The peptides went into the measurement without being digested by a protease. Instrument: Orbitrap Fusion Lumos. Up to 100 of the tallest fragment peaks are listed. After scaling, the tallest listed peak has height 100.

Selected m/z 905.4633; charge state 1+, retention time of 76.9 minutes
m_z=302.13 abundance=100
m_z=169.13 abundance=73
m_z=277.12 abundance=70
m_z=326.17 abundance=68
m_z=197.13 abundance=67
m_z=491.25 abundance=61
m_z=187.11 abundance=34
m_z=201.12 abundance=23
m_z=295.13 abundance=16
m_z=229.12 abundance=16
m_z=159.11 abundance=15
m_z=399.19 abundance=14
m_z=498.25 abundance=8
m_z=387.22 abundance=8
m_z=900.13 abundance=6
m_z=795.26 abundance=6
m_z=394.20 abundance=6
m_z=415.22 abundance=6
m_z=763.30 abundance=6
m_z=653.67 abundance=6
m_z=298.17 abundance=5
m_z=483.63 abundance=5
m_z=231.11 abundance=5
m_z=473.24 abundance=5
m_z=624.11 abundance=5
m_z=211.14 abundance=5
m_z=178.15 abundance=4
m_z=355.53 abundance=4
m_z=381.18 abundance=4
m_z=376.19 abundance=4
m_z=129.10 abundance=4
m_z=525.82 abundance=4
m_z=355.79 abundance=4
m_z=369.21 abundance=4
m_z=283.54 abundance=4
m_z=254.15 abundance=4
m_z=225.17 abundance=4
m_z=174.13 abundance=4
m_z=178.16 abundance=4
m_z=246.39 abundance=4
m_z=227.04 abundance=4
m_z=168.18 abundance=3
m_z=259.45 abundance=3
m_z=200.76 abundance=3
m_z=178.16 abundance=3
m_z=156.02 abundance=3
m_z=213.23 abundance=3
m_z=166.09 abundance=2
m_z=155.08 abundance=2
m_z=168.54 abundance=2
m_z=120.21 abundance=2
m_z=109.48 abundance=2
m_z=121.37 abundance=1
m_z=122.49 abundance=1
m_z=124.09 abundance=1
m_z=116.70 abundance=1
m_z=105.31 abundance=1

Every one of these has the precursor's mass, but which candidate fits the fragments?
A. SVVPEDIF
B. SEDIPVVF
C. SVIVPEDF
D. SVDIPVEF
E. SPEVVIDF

Answer: D (SVDIPVEF).

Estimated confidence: 0.99
Peak assignments:
ion	m/z
a(2)	159.11
y(1)	166.09
b(2)	187.11
y(2)-H2O	277.12
y(2)	295.13
b(3)	302.13
internal-DIP	326.17
y(3)-H2O	376.19
a(4)	387.22
y(3)	394.20
b(4)	415.22
y(4)-H2O	473.24
y(4)	491.25